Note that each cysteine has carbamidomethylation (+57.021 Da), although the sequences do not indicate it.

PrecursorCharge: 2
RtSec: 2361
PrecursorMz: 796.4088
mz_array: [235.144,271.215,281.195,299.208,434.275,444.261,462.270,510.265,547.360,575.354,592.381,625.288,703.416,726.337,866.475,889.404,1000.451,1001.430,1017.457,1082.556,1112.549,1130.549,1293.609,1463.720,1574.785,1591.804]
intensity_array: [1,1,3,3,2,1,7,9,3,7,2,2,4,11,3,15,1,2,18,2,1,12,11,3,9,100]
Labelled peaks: {"510.265": "y4", "625.288": "y5", "726.337": "y6", "889.404": "y7", "1017.457": "y8", "1130.549": "y9", "1293.609": "y10", "1463.720": "y12", "299.208": "b3", "462.270": "b4", "575.354": "b5", "703.416": "b6", "866.475": "b7", "1082.556": "b9", "1000.451": "y8-NH3", "1112.549": "y9-H2O", "281.195": "b3-H2O", "444.261": "b4-H2O", "271.215": "a3", "434.275": "a4", "547.360": "a5", "1591.804": "p"}
Interpretation: KAVYLQYTDATYR [99%]
Modifications: none
Chemical formula: C73H110N18O22
Mass error: -0.7 ppm
Matched intensity: 94%
Cleavages seen: 8 of 12

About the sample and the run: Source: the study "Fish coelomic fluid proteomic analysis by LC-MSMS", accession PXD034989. Protease for the digest: trypsin. The experiment used timsTOF Pro as its mass spectrometer.